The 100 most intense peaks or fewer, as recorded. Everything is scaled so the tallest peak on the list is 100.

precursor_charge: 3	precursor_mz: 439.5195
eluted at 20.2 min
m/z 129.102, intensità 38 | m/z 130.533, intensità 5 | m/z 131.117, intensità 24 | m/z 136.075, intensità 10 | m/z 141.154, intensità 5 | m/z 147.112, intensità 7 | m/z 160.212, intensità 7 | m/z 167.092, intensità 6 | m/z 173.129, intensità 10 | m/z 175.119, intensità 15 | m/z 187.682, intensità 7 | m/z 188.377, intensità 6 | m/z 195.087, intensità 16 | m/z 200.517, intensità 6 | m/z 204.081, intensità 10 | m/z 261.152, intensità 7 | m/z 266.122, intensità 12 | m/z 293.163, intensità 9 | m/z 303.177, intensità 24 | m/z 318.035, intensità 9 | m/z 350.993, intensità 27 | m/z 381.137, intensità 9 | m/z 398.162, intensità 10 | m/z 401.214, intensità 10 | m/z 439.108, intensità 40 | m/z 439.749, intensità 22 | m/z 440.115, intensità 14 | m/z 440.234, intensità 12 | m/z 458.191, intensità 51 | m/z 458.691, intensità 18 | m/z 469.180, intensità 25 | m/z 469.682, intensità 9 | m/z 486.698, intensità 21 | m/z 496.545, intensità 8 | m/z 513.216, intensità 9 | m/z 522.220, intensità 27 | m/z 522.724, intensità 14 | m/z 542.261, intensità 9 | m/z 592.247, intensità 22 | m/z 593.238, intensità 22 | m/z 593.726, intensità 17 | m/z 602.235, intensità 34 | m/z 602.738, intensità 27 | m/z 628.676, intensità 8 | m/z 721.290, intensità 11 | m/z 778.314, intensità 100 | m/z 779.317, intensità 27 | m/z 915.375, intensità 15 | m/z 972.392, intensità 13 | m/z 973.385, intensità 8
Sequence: LC[Carbamidomethyl]AGHGEC[Carbamidomethyl]EAGR
Probability correct: 0.99
Molecular formula: C50H81N19O19S2; Monoisotopic mass: 1315.5398 Da; Backbone bonds with an ion: 9 of 11; From protein: Integrin beta-8 (ITGB8, P26012); Location: 560-571; Protein's organism: Homo sapiens; Observed mass: 1315.537 Da; Order not fixed by the main ion series: C8-E9, A10-G11
Labelled peaks:
m/z 175.119: y1
m/z 303.177: y3
m/z 592.247: y5
m/z 721.290: y6
m/z 778.314: y7
m/z 915.375: y8
m/z 458.191: y8(2+)
m/z 972.392: y9
m/z 486.698: y9(2+)
m/z 522.220: y10(2+)
m/z 602.235: y11(2+)
m/z 513.216: y10-H2O(2+)
m/z 593.238: y11-H2O(2+)
m/z 593.726: y11-NH3(2+)
m/z 167.092: int GH-CO
m/z 195.087: int GH
m/z 266.122: int AGH
m/z 458.691: y8(2+) iso1
m/z 522.724: y10(2+) iso1
m/z 602.738: y11(2+) iso1
m/z 779.317: y7 iso1

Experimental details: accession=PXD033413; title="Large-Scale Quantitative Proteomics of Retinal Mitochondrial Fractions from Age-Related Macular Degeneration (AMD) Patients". Sample: Homo sapiens. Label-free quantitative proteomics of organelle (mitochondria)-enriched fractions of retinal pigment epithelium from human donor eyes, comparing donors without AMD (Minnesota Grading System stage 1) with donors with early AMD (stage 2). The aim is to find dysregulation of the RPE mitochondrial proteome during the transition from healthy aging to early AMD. Experimental condition: material: retinal pigment epithelium, organelle-enriched fraction; clinical group: no AMD (Minnesota Grading System stage 1). Enzyme: trypsin. The data come from Orbitrap Fusion Lumos.